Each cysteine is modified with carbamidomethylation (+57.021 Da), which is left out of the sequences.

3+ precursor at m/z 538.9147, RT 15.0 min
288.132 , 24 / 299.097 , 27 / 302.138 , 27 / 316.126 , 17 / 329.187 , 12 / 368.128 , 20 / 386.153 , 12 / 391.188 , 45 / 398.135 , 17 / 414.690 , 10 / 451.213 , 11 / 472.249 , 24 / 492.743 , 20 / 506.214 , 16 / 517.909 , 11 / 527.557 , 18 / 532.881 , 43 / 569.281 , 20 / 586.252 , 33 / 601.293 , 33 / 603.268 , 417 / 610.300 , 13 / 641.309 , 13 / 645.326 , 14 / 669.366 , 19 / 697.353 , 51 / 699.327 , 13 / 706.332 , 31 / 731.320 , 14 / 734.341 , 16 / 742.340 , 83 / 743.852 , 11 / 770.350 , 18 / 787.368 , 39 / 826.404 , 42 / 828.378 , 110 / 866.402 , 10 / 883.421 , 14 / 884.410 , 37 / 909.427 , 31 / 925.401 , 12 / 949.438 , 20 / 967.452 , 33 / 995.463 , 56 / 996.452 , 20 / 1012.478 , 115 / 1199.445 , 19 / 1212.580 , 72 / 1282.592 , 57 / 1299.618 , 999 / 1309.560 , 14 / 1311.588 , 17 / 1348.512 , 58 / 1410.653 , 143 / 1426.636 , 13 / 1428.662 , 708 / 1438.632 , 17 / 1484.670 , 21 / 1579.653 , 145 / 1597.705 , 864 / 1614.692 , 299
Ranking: {"WESLRDPQPDSER": "confident, 99%"}
Modified residues: none | Chemical formula: C68H103N21O25 | Calculated monoisotopic mass: 1613.7434 Da | Precursor mass error: -13.1 ppm | Intensity explained: 58% | Bond coverage: 9 of 12 | Protein: Cytochrome b-c1 complex subunit Rieske, mitochondrial (PDIGIT_LOCUS1940, A0A9W4U4J9) | Species: Periconia digitata | Stretches of unproven order: L4-D6, E12-R13
Assigned peaks: [(288.132, "a2"), (302.138, "y5^2"), (316.126, "b2"), (391.188, "y3"), (414.690, "y7^2"), (472.249, "int SLRD"), (506.214, "y4"), (603.268, "y5"), (641.309, "y11-H2O^2"), (731.320, "y6"), (770.350, "b6-NH3"), (787.368, "b6"), (828.378, "y7"), (866.402, "b7-H2O"), (884.410, "b7"), (925.401, "y8-H2O"), (995.463, "b8-NH3"), (1012.478, "b8"), (1212.580, "y10"), (1282.592, "y11-NH3"), (1299.618, "y11"), (1311.588, "b11"), (1410.653, "y12-H2O"), (1428.662, "y12")]

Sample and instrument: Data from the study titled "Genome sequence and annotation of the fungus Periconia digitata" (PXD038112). The sample is from Periconia digitata. Conditions of this sample: strain: Y3 (CNCM I-4278); material: mycelium. Digestion was done with trypsin. MS/MS acquired on timsTOF Pro.